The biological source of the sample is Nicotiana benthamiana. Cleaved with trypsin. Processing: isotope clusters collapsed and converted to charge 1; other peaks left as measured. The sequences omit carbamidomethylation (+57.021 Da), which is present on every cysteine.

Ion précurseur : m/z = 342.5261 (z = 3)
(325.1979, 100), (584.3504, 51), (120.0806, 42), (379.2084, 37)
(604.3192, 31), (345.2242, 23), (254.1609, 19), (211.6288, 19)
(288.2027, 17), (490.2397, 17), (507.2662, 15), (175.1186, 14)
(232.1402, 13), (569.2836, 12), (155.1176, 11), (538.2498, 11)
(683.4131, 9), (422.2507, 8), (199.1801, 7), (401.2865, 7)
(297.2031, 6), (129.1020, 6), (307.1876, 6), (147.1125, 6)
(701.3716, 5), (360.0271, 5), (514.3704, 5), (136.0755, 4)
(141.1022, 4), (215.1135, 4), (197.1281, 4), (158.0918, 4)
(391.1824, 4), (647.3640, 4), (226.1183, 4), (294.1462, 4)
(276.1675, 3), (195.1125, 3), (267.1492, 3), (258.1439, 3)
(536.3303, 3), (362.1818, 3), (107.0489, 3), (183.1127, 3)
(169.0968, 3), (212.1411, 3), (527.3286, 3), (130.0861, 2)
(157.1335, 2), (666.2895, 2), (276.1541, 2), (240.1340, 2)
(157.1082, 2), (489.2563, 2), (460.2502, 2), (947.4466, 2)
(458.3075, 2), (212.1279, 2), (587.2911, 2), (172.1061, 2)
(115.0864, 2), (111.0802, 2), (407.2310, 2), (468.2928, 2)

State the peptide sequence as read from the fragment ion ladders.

With a charge of 3+, the precursor at m/z 342.5261 amounts to 1024.556 Da as a neutral molecule.

The y ions, taken from the C-terminus, build up from water plus a proton (19.018):
y1 175.1186: +156.1008 = R
y2 232.1402: +57.0216 = G
y3 379.2084: +147.0682 = F
y4 507.2662: +128.0578 = Q
y5 604.3192: +97.0530 = P
y6 701.3716: +97.0524 = P
Delta mass, final y ion to intact peptide (MH+): 324.19 = unidentified residues

b-ion series, N-terminus onward, starting at 1.007 (a proton):
b2 254.1609: +253.1536 = a gap that fits P + R (order open)
b3 325.1979: +71.0370 = A
b4 422.2507: +97.0528 = P
b6 647.3640: +225.1133 = a gap that fits P + Q (order open)
From the final b ion to the full peptide (MH+, water subtracted): 360.19 = unidentified residues

So far the sequence reads [gap 253.1536]APPQFGR, with masses in place of the unread parts.

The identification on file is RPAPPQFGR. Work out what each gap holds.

Gap 253.1536 -> RP (253.154)
The peptide's calculated mass is 1024.557 Da.

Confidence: 0.99
Matched peaks:
175.1186: y1
232.1402: y2
379.2084: y3
507.2662: y4
604.3192: y5
701.3716: y6
254.1609: b2
325.1979: b3
422.2507: b4
211.6288: b4++
647.3640: b6
157.1082: y1-H2O
158.0918: y1-NH3
215.1135: y2-NH3
362.1818: y3-NH3
489.2563: y4-H2O
490.2397: y4-NH3
587.2911: y5-NH3
307.1876: b3-H2O
297.2031: a3
141.1022: int(PA-CO)
169.0968: int(PA)
195.1125: int(PP)
226.1183: int(PQ)
120.0806: imm. F
212.1279: b4++ iso1